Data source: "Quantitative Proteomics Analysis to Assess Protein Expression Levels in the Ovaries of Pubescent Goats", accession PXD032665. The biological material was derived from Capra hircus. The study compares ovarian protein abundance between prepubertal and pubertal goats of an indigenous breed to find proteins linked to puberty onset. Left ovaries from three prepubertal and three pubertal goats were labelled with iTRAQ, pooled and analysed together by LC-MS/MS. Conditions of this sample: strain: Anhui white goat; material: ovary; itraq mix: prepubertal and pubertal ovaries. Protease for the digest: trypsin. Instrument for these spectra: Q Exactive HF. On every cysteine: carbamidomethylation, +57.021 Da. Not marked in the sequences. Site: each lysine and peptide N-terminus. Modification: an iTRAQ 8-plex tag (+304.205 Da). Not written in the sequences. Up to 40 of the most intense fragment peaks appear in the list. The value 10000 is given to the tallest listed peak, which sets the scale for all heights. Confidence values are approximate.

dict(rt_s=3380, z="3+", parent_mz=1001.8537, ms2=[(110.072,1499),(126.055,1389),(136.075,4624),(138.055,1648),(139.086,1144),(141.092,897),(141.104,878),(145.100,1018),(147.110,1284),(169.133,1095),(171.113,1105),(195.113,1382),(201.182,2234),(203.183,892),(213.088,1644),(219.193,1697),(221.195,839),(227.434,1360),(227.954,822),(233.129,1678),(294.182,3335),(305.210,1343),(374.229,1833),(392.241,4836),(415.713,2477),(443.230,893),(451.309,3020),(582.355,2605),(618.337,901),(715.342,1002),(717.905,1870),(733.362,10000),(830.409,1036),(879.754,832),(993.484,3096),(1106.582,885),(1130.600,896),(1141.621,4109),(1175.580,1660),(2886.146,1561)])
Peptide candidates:
1. SPEDPYLSVYNPPVPDFTVMK - secure
Modified residues: only the fixed ones | Share of listed intensity explained: 61% | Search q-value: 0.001 | Precursor neutral mass: 3002.539 Da
Peak assignments: 136.075 = immonium Y | 195.113 = internal PP | 213.088 = internal DP | 294.182 = internal PPV | 305.210 = cleaved tag | 392.241 = b1 | 451.309 = y1 | 582.355 = y2 | 618.337 = b3 | 715.342 = b4-H2O | 717.905 = y10 2+ | 733.362 = b4 | 830.409 = b5 | 993.484 = b6 | 1106.582 = b7 | 1141.621 = y7 | 1175.580 = b8-H2O